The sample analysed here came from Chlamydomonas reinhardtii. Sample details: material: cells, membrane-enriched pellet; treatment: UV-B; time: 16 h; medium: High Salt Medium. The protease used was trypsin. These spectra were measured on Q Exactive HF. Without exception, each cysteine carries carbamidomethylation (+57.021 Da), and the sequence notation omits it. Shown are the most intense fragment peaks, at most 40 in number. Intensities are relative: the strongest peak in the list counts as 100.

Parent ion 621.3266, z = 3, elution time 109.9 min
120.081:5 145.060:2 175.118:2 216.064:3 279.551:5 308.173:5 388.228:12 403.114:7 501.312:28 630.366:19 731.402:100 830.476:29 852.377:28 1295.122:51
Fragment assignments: 175.12 [y(1) +R] | 388.23 [y(4) +AAA] | 501.31 [y(5) +L] | 731.40 [y(7) +TE] | 830.48 [y(8) +V] | 145.06 [b(2) +SG] | 120.08 [imm(F)]
Proposed peptide: SGAADVELFAAVTELAAAR
Reliability: 90%
Also possible: -
Modified residues: none; Explained intensity: 60%; Backbone bonds with an ion: 6 of 18; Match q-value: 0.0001; Source protein: Uncharacterized protein (CHLRE_09g415550v5, A8J4Z4); Residues the ladder does not order: S1-G2, A3-A11, T13-E14